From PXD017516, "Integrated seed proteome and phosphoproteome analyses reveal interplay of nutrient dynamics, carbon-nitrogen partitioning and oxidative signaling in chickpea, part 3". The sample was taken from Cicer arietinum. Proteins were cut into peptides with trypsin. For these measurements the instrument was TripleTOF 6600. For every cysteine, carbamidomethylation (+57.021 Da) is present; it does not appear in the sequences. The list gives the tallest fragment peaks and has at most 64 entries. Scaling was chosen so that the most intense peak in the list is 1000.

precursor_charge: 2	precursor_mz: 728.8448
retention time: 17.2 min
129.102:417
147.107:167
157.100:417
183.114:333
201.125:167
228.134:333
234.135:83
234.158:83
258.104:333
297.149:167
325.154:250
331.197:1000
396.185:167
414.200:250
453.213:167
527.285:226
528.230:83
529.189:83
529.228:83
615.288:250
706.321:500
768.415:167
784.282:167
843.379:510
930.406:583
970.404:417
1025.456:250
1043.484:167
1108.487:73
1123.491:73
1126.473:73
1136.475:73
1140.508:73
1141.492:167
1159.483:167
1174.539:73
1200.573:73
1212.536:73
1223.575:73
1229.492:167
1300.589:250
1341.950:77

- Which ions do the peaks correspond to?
  y3 +PSK 331.197, y6 +CNT 706.321, y7 +H 843.379, y8 +S 930.406, y9 +I 1043.484, y11(2+) +AD 615.288, y12 +A 1300.589, b2 +GV 157.100, b3 +A 228.134, b5 +AD 414.200, b6 +I 527.285, b10 1025.456, b11 +T 1126.473, y10-18 1140.508, y10-17 1141.492, y11-17 1212.536, b5-18 396.185, b11-18 1108.487, a2 129.102, IS-18 internal 183.114, IS internal 201.125, DISH internal 453.213

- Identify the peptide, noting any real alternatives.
  - GVAADISHCNTPSK [99%]